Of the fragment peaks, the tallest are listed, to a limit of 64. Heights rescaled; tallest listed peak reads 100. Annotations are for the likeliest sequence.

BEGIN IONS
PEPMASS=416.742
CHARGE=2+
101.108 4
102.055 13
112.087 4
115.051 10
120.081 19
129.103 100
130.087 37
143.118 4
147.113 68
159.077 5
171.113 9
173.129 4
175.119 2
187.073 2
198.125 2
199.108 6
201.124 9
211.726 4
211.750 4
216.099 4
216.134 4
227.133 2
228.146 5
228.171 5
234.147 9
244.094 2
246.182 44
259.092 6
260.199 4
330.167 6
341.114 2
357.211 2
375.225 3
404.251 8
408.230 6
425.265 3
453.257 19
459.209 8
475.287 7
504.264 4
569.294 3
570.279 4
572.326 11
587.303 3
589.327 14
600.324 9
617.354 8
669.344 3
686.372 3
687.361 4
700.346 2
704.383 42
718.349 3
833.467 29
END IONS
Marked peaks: a1 (101.108) | immonium E (102.055) | y1-18 (129.103) | y1-17 (130.087) | y1 (147.113) | int(SL-28) (173.129) | b2-18 (198.125) | b2-17 (199.108) | int(SL) (201.124) | b2 (216.134) | y2-18 (228.171) | y2 (246.182) | int(EE) (259.092) | int(SLE) (330.167) | y3-18 (357.211) | y3 (375.225) | prec-17^2 (408.230) | int(SLEE) (459.209) | y4 (504.264) | b5-18 (569.294) | b5-17 (570.279) | b5 (587.303) | y5-17 (600.324) | y5 (617.354) | b6-17 (669.344) | b6 (686.372) | y6-17 (687.361) | y6 (704.383)
Candidate sequences:
  KSLEEVK	secure, 99%
Calculated monoisotopic mass: 831.4702 Da | Share of listed intensity explained: 69% | Bond coverage: 6 of 6 | From protein: DNA-directed RNA polymerase subunit alpha (rpoA, P20429) | Location: 294-300 | Organism: Bacillus subtilis | Residues the ladder does not order: none

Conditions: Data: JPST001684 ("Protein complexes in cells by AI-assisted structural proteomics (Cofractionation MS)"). Sample source (organism): Bacillus subtilis subsp. subtilis str. 168. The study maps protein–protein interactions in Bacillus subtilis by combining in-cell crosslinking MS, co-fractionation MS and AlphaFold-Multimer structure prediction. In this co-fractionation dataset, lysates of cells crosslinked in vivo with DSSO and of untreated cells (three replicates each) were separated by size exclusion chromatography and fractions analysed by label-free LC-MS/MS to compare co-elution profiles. The sample: strain: 168. Peptides were produced with trypsin as the protease. Spectra from Q Exactive.